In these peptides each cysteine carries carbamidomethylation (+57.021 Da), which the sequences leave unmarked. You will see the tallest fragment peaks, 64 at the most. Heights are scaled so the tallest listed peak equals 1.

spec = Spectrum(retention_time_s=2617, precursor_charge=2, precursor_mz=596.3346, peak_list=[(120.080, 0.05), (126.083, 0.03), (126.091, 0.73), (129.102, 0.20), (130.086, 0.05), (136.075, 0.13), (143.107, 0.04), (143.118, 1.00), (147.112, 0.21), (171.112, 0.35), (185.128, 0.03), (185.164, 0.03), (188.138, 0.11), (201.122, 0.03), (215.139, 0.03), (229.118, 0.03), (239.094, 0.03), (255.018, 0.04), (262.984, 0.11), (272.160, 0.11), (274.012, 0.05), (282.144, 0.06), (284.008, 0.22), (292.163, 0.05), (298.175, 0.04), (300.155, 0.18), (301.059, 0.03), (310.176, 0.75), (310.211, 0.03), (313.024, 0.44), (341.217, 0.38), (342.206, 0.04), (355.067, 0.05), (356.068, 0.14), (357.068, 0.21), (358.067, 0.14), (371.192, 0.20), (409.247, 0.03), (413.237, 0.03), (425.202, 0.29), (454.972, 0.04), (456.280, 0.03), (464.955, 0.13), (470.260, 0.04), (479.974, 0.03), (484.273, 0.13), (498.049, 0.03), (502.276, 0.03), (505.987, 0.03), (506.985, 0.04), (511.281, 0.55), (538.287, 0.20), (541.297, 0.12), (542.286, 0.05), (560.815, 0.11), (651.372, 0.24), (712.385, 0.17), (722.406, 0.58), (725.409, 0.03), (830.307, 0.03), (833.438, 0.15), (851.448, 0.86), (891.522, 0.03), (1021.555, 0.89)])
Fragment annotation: y1 +K (147.112), y2 +Y (310.176), y3 +D (425.202), y4 +L (538.287), y5 +L (651.372), y6 +A (722.406), y7 +E (851.448), y8 +K(+42.01) (1021.555), y8++ (511.281), y9++ +V (560.815), b2 +AV (171.112), b3 +K(+42.01) (341.217), b4 +E (470.260), b5 +A (541.297), y1-H2O (129.102), y1-NH3 (130.086), y2-H2O (292.163), y7-H2O (833.438), y8-H2O++ (502.276), a2 (143.118), int. AL (185.128), int. LD-CO (201.122), int. LD (229.118), int. K(+42.01)E-CO (272.160), int. K(+42.01)E-H2O (282.144), int. K(+42.01)E (300.155), int. K(+42.01)EA (371.192), int. ALLD (413.237), int. K(+42.01)EAL (484.273), Imm-K(ac)-NH3 (126.091), Imm-Y (136.075)
Assignment: AVK(+42.01)EALLDYK
Probability: 0.99
Mods: acetylation on K3
Formula: C55H90N12O17
Monoisotopic mass: 1190.6547 Da
Backbone bonds with an ion: 9 of 9
From protein: Cytochrome P450 2E1 (CYP2E1, P05181)
Protein's organism: Homo sapiens
Neutral mass: 1190.655 Da
Residues the ladder does not order: none

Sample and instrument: The sample is from Homo sapiens. Peptides were generated by digestion with trypsin. Precursors were fragmented using HCD.